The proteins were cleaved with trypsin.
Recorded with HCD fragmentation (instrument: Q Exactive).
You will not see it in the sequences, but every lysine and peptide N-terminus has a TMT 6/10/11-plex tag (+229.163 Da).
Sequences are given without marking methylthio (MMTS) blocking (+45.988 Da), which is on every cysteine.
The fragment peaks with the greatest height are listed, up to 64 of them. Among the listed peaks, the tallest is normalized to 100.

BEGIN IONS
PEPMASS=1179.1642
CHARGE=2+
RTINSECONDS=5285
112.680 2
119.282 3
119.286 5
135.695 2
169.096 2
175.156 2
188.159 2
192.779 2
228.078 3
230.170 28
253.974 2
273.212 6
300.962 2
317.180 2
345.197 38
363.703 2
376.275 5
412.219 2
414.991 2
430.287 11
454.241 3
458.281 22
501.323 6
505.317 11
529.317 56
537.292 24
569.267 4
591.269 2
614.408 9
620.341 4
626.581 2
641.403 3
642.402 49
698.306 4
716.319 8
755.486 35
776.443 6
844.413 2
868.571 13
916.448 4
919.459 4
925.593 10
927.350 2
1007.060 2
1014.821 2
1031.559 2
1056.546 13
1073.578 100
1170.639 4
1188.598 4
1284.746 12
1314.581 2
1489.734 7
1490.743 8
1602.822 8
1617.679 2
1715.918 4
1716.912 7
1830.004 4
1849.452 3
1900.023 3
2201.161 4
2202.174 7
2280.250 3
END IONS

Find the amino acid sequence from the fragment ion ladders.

For precursor m/z 1179.1642 and charge 2+: neutral mass 2356.314 Da.

Reading the y ions from the C-terminus, with water plus a proton (19.018) as the start:
y1 376.275: +357.257 = K(+229.16)
y2 505.317: +129.042 = E
y3 620.341: +115.024 = D
y4 776.443: +156.102 = R
y? 1073.578: +297.135 = a gap, left open
y? 1188.598: +115.020 = D
y? 1489.734: +301.136 = a gap, left open
y? 1602.822: +113.088 = L/I
y? 1715.918: +113.096 = L/I
y? 1900.023: +184.105 = a mass that would fit A + L/I
Last y -> MH+ (whole peptide): 457.30 = a gap, left open

b series read N-terminus first; origin at a proton (1.007):
b1 345.197: +344.190 = D with the terminal +229.16
b2 458.281: +113.084 = L/I
b3 529.317: +71.036 = A
b4 642.402: +113.085 = L/I
b5 755.486: +113.084 = L/I
b6 868.571: +113.085 = L/I
b7 925.593: +57.022 = G
b? 1284.746: +359.153 = a gap, left open

Across the two ladders, b 925.593 to the complement of y 1188.598: 244.14 = a mass that would fit F + P, or L/I + M

So far the sequence reads DLALLLG<gap 244.14>D<gap 297.135>RDEK, with masses in place of the unread parts. L is written for L/I.

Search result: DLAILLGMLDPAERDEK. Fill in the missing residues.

244.14 Da is ML, whose residues add up to 244.125.
297.135 Da is PAE, whose residues add up to 297.132.
Its calculated mass is 2356.308 Da, and the precursor gives 2356.314.

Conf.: near certain, 99%
Fragment annotation:
PA internal: 169.096
cleaved tag: 230.170
b1: 345.197
y1: 376.275
a2: 430.287
PAER internal: 454.241
b2: 458.281
a3: 501.323
y2: 505.317
b3: 529.317
PAERD internal: 569.267
a4: 614.408
y3: 620.341
b4: 642.402
PAERDE internal: 698.306
b5: 755.486
y4: 776.443
b6: 868.571
b7: 925.593
y16^2: 1007.060
y7-17: 1056.546
y7: 1073.578
p-17^2: 1170.639
y8: 1188.598
b10: 1284.746
y11: 1489.734
y11 13C: 1490.743
y12: 1602.822
y13: 1715.918
y13 13C: 1716.912
y15: 1900.023